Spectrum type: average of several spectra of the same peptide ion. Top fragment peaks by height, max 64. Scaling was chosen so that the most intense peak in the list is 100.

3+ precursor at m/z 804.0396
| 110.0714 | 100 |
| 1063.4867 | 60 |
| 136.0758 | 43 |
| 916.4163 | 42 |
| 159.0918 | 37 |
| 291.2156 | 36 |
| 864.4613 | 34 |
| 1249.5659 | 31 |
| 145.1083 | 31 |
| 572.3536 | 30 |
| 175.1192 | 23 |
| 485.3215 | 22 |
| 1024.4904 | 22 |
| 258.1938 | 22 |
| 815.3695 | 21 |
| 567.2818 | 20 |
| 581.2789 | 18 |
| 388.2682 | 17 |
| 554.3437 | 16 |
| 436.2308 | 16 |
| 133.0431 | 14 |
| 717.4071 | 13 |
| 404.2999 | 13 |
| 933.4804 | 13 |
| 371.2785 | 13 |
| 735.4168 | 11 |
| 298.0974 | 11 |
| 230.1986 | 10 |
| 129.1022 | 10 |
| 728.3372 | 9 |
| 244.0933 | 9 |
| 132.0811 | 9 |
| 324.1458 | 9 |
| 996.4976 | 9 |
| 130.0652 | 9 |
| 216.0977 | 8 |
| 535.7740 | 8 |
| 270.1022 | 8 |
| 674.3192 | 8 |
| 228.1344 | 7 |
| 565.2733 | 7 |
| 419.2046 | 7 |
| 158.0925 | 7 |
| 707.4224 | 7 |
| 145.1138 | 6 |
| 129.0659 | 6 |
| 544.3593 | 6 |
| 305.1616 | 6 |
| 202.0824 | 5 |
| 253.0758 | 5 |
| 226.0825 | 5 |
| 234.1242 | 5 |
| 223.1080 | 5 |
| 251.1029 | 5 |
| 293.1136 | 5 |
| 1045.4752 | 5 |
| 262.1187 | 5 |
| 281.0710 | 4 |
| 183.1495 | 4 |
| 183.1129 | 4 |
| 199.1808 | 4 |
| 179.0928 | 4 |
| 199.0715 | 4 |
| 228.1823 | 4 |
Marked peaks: y1+ +R at 175.12 | y3+ +NF at 436.23 | y4+ +E at 565.27 | y5+ +Y at 728.34 | y6+ +S at 815.37 | y7+ +T at 916.42 | y8+ +F at 1063.49 | y9+ +W at 1249.57 | b1+ +[+144.1021]-L at 258.19 | b2+ +I at 371.28 | b3+ +N at 485.32 | b4+ +S at 572.35 | b5+ +Y at 735.42 | b6+ +E at 864.46 | b7+ +C[+57.0215] at 1024.49 | b8++ +H at 581.28 | b9++ +W at 674.32 | y1-NH3+ at 158.09 | y2-NH3+ at 305.16 | y3-NH3+ at 419.20 | y8-H2O+ at 1045.48 | b4-H2O+ at 554.34 | b5-H2O+ at 717.41 | a1+ at 230.20 | a4+ at 544.36 | a5+ at 707.42 | a7+ at 996.50 | int NS at 202.08 | int EN-CO at 216.10 | int SY-CO at 223.11 | int EN-H2O at 226.08 | int IN at 228.13 | int NF-CO at 234.12 | int EN at 244.09 | int SY at 251.10 | int NF at 262.12 | int C[+57.0215]H-CO at 270.10 | int YE at 293.11 | int C[+57.0215]H at 298.10 | int HW at 324.15 | immonium H at 110.07 | immonium C(cam) at 133.04 | immonium Y at 136.08 | immonium W at 159.09 | cleaved tag at 145.11
Leading candidate: [+144.1021]-LINSYEC[+57.0215]HWFTSYENFR (99%)
Formula: C108[13C]3H152N27[15N]O31S
Calculated mass: 2409.0970 Da
Backbone bonds with an ion: 15 of 16
Species: Plasmodium falciparum

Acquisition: Species: Plasmodium falciparum. How were the ions fragmented? By HCD.